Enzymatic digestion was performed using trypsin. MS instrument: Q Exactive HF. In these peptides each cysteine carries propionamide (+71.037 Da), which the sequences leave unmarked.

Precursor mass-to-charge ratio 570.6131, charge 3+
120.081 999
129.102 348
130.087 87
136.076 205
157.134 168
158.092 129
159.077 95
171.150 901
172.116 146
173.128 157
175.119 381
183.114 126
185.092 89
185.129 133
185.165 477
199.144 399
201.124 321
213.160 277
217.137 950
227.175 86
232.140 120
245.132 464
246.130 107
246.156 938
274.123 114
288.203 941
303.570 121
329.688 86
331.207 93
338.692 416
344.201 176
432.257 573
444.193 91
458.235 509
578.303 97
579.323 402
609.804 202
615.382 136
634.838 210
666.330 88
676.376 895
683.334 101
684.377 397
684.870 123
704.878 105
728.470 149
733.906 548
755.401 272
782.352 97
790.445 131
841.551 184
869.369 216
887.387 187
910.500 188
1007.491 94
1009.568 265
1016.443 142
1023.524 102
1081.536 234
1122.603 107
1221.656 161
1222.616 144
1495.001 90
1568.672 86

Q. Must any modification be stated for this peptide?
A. The answer is no.

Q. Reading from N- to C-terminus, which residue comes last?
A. Arginine, written R.

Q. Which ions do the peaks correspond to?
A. 175.119: y1 +R, 232.140: y2 +G, 331.207: y3 +V, 432.257: y4 +T, 579.323: y5 +F, 676.376: y6 +P, 338.692: y6++, 1081.536: y11, 609.804: y12++ +H, 274.123: b2 +VC, 887.387: b9, 444.193: b9++, 158.092: y1-NH3, 329.688: y6-H2O++, 1007.491: y10-NH3, 869.369: b9-H2O, 1016.443: b10-H2O, 246.130: a2, 120.081: imm. F

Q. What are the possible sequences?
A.
#1 VCFAHGGGSFPFTVGR | 0.99

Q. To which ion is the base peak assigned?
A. For m/z 120.081, the assignment is imm. F: the immonium ion of phenylalanine.

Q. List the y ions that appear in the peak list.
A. y1, y2, y3, y4, y5, y6, y11 and y12.

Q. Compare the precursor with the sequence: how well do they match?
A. Error +1.8 ppm vs. calculated m/z 570.6121.

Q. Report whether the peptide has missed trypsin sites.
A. No site was missed.